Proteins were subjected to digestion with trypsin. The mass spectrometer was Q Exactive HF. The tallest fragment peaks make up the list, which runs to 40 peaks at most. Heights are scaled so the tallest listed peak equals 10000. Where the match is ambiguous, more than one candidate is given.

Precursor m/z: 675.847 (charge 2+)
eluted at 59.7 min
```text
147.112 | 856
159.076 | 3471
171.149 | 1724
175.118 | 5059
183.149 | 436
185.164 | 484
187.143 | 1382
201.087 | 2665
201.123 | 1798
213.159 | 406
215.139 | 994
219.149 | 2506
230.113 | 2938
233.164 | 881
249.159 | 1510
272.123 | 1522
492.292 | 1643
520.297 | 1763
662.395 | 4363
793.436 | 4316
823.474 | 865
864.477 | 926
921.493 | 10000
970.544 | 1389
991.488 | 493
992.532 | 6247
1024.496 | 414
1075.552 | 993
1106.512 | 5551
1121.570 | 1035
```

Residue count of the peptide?
Residues: 14.

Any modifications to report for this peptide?
None to report.

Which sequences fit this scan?
- SAAEAGAMGIGLFR (confident, 99%)

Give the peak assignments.
b2+ 159.08
y1+ 175.12
internal-AE 201.09
b3+ 230.11
internal-AAE 272.12
y4+ 492.29
y6+ 662.40
y7+ 793.44
y8+ 864.48
y9+ 921.49
y10+ 992.53
y11+ 1121.57

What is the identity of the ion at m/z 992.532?
Identity of m/z 992.532: y10+ - the last 10 residues (AGAMGIGLFR), charge 1+.